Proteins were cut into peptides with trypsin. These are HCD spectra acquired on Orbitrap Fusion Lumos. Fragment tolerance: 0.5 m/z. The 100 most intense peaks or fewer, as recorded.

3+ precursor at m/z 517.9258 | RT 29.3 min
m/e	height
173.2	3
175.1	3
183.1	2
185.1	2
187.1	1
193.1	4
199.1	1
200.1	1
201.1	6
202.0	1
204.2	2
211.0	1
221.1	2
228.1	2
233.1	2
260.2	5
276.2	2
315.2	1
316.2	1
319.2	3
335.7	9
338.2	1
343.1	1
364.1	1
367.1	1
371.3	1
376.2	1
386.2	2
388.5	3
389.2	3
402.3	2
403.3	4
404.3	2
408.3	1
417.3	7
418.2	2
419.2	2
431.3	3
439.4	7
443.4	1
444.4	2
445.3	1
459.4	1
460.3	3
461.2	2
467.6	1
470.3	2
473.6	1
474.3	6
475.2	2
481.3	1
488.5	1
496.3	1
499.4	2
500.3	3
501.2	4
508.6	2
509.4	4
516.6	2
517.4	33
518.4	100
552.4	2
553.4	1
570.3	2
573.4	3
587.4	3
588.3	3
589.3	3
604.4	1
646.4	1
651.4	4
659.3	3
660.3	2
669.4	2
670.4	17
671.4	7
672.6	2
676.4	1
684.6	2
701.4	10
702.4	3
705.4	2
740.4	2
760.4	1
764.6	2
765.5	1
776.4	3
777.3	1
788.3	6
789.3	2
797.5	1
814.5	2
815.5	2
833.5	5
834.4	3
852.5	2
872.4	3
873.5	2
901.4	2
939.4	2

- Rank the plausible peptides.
  RNDDSAEIVIYEK (high, 99%)

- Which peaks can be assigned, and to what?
  276.2 -> y2, 386.2 -> b3, 439.4 -> y3, 501.2 -> b4, 552.4 -> y4, 570.3 -> b5-H2O, 651.4 -> y5, 659.3 -> b6, 764.6 -> y6, 788.3 -> b7, 789.3 -> b7 isotope, 901.4 -> b8

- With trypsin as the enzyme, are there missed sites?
  Yes; the enzyme missed 1, after R1.

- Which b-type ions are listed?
  b3, b4, b6, b7 and b8.

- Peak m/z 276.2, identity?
  m/z 276.2 = y2; the last 2 residues (EK), charge 1+.

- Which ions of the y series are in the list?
  y2, y3, y4, y5 and y6.